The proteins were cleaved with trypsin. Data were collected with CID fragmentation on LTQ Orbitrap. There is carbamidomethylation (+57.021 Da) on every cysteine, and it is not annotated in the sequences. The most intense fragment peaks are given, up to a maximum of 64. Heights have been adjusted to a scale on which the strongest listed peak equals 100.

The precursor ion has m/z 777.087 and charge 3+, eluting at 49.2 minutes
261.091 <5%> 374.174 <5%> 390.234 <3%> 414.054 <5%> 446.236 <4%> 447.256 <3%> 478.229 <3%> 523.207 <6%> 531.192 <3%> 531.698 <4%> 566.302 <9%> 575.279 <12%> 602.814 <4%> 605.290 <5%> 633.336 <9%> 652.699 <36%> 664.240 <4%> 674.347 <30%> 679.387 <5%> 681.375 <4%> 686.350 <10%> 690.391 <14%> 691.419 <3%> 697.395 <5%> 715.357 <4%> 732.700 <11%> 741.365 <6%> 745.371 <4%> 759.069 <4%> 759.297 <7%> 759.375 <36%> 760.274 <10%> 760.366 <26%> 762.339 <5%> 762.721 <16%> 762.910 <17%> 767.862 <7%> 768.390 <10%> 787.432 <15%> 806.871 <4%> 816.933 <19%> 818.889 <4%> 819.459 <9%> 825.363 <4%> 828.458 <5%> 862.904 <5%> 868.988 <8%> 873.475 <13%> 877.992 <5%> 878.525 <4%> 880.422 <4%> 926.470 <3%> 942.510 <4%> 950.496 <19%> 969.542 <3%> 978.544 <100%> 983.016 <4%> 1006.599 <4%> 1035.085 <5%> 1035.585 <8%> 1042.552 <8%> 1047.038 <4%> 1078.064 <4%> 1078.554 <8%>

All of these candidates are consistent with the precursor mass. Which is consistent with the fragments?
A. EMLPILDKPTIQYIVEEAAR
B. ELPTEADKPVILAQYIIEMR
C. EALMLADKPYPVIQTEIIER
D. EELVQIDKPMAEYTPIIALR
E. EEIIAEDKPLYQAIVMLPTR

Answer: A, EMLPILDKPTIQYIVEEAAR. The number of matched b and y ions is 18 for A, 1 for B, 1 for C, 1 for D and 2 for E.

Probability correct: 0.99
Annotated peaks: [(446.236, "y4"), (575.279, "y5"), (674.347, "y6"), (787.432, "y7"), (950.496, "y8"), (1078.554, "y9"), (816.933, "y14++"), (873.475, "y15++"), (978.544, "y17++"), (652.699, "y17+++"), (1035.085, "y18++"), (690.391, "y18+++"), (261.091, "b2"), (374.174, "b3"), (697.395, "b6"), (828.458, "b14++"), (877.992, "b15++"), (942.510, "b16++"), (1042.552, "b18++"), (1078.064, "b19++"), (969.542, "y17-H2O++"), (566.302, "b5-H2O"), (679.387, "b6-H2O"), (681.375, "b12-H2O++"), (762.910, "b13-H2O++"), (819.459, "b14-H2O++"), (868.988, "b15-H2O++"), (1035.585, "y18++ isotope")]